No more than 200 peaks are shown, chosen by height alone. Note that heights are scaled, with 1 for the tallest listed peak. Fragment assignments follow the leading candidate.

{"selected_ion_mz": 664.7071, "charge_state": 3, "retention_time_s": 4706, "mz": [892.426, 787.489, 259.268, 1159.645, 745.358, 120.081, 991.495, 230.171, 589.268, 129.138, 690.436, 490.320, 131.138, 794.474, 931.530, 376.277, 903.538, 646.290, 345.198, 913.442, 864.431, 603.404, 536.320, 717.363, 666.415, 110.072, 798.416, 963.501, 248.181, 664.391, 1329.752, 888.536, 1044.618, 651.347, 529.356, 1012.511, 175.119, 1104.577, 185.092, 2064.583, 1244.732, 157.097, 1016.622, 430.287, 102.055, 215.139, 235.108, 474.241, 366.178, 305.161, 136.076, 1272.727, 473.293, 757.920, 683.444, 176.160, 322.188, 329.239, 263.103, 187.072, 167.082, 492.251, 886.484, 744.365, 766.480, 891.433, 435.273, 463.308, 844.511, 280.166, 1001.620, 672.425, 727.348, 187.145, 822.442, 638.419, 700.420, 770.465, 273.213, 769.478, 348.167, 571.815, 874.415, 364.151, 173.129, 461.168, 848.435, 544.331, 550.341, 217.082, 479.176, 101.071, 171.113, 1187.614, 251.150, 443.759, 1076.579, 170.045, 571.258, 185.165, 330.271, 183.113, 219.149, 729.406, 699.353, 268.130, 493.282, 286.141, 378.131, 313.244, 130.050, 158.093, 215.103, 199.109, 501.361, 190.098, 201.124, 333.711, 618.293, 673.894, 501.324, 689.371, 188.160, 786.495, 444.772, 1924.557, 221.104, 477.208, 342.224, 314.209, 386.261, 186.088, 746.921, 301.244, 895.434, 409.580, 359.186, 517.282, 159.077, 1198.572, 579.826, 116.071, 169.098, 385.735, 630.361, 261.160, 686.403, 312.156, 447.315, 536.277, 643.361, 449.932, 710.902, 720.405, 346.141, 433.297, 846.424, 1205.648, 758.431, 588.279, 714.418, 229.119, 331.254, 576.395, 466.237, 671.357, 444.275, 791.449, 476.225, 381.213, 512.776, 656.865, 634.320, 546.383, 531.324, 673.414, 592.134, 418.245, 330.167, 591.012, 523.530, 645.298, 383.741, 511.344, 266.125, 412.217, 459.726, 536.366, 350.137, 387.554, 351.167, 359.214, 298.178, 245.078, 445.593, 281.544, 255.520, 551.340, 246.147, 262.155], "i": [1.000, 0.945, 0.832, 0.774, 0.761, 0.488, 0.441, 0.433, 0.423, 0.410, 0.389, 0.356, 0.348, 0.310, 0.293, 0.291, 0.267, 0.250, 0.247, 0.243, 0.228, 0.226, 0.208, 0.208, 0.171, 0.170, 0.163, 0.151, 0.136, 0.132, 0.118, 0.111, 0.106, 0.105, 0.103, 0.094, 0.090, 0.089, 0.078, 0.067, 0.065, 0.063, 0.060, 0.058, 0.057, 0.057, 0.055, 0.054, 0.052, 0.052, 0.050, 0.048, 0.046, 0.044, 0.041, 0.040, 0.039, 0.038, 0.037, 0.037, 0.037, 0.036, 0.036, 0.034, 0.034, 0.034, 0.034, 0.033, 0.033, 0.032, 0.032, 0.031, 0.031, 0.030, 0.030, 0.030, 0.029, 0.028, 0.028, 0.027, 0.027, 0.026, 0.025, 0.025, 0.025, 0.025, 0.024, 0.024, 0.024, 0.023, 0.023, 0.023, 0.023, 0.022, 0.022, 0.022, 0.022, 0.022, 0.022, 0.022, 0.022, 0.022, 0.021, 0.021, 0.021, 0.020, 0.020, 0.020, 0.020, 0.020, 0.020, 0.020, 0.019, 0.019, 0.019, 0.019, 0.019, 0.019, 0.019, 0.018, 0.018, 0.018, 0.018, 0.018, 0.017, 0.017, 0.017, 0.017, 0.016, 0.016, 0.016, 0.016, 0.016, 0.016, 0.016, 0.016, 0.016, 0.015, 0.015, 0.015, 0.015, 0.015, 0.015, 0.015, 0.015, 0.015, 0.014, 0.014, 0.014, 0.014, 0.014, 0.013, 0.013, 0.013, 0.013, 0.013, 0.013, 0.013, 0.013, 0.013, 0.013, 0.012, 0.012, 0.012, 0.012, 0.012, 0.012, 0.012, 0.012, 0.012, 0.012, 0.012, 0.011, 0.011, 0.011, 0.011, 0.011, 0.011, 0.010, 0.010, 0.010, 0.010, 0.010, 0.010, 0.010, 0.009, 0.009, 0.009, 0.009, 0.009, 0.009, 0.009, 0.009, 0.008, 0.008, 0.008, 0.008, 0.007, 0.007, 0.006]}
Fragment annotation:
376.277 → y1
490.320 → y2
603.404 → y3
690.436 → y4
787.489 → y5
888.536 → y6
444.772 → y6^2+
1001.620 → y7
345.198 → b1
474.241 → b2
589.268 → b3
646.290 → b4
745.358 → b5
892.426 → b6
991.495 → b7
1104.577 → b8
473.293 → y2-17
672.425 → y4-18
673.414 → y4-17
769.478 → y5-18
770.465 → y5-17
385.735 → y5-17^2+
571.258 → b3-18
727.348 → b5-18
874.415 → b6-18
1187.614 → b9-18
618.293 → a4
717.363 → a5
864.431 → a6
963.501 → a7
1076.579 → a8
157.097 → internal GV
167.082 → internal PS-18
171.113 → internal TP-28
173.129 → internal SL-28
183.113 → internal SL-18
185.092 → internal PS
187.145 → internal LT-28
199.109 → internal TP
201.124 → internal SL
215.139 → internal LT
217.082 → internal EN(deam)-28
245.078 → internal EN(deam)
268.130 → internal TPS-18
280.166 → internal PSL-18
286.141 → internal TPS
298.178 → internal PSL
314.209 → internal VLT
412.217 → internal PSLN
102.055 → immonium E
120.081 → immonium F
230.171 → tag ion
129.138 → reporter ion
131.138 → reporter ion
Candidate: (tmt)-N(deam)EN(deam)GVFVLTPSLNK(tmt), 99%
Modified residues: a TMT 6/10/11-plex tag on the N-terminus, deamidation on N1, deamidation on N3 and a TMT 6/10/11-plex tag on K14 | Molecular formula: C84[13C]8H148N18[15N]2O28 | Mass error: +0.7 ppm | Bond coverage: 13 of 13 | Protein: Sporulation protein YdcC (ydcC, P96619) | Residues: 93-106 | Measured neutral mass: 1991.099 Da

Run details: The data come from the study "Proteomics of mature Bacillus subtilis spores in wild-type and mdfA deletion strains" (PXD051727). Source species: Bacillus subtilis PY79. The sample: strain: PY79; material: mature spores; extract: high pH reversed-phase peptide fraction; fraction: 4. Digestion of the proteins employed trypsin. Source instrument: Orbitrap Fusion.